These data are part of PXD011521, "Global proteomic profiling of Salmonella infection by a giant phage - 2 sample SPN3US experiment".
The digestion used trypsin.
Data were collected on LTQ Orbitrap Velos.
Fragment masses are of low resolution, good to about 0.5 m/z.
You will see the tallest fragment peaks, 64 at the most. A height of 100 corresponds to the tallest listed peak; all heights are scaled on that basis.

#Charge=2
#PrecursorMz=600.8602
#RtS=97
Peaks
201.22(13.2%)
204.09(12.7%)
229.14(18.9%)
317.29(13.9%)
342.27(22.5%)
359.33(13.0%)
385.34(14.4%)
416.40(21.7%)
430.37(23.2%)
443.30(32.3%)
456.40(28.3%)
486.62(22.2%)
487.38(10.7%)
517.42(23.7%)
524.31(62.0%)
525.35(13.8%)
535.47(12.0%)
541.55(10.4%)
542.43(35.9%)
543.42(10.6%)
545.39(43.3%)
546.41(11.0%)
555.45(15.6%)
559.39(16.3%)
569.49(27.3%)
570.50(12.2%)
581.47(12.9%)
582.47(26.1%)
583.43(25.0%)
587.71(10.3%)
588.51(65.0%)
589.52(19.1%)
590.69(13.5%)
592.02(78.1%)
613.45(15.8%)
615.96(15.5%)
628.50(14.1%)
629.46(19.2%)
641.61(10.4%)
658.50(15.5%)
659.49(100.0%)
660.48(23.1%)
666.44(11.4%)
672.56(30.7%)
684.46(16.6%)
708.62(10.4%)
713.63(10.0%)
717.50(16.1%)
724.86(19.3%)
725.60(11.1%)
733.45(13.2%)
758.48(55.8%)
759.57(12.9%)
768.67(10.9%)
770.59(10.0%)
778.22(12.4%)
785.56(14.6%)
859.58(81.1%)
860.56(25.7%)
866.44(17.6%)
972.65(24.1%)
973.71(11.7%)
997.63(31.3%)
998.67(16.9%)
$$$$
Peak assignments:
mz,ion
659.49,y7
859.58,y9
592.02,prec-H2O++
588.51,y6
524.31,b5-H2O
758.48,y8
542.43,b5
443.30,b4
997.63,b10
860.56,y9 13C
972.65,y10
517.42,y5
430.37,y9++
660.48,y7 13C
342.27,b3
416.40,y4
589.52,y6 13C
229.14,b2
998.67,b10 13C
684.46,b7
613.45,b6
785.56,b8
317.29,y3
525.35,b5-H2O 13C
201.22,a2
759.57,y8 13C
204.09,y2
973.71,y10 13C
666.44,b7-H2O
Top candidate: DLLTVAATVLGK
Estimated confidence: firm
Lower-ranked matches: none
Intensity explained: 61% | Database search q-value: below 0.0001 | Precursor neutral mass: 1199.706 Da | Order not shown by the fragments: D1-L2, G11-K12